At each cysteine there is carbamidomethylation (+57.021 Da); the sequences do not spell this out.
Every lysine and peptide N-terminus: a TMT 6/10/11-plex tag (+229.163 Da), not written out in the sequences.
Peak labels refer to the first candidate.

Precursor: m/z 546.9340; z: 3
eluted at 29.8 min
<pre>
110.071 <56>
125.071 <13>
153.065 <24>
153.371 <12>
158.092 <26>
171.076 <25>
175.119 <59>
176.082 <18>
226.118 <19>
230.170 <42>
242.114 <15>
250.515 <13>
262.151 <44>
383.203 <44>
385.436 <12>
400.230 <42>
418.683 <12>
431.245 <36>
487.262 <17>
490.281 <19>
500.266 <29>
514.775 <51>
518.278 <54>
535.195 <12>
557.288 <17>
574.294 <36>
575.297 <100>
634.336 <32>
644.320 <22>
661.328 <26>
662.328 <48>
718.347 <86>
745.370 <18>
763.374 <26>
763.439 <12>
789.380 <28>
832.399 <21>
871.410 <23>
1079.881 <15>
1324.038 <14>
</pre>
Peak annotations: 158.092 y1-NH3, 175.119 y1, 226.118 int PGA, 230.170 cleaved tag, 242.114 int SPG, 383.203 y4-NH3, 400.230 y4, 431.245 b3, 487.262 y5, 490.281 a4, 500.266 b4-H2O, 518.278 b4, 557.288 b5-H2O, 574.294 y6, 575.297 b5, 634.336 a6, 644.320 b6-H2O, 661.328 y7, 662.328 b6, 718.347 y8, 745.370 b7-H2O, 763.374 b7, 789.380 y9, 832.399 b8-H2O
Suggested sequence: GSGSGSTSAGSSSPGAR
Probability: 0.99
Mods: only the fixed ones
Chemical formula: C60[13C]4H108N21[15N]O28
Monoisotopic mass: 1637.7808 Da
Protein: Aspartyl/asparaginyl beta-hydroxylase (ASPH, Q12797)
Residues whose order the peaks leave open: G1-G3, P14-A16

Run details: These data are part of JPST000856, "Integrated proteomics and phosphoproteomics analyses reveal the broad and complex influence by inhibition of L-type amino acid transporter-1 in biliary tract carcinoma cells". Source organism: Homo sapiens. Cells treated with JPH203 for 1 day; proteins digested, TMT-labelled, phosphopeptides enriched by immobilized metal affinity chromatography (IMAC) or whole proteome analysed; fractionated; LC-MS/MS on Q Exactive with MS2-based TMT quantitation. Conditions of this sample: strain: KKU-100; material: biliary tract cancer cells; extract: whole proteome. The digestion used trypsin. Mass spectrometer used: Q Exactive.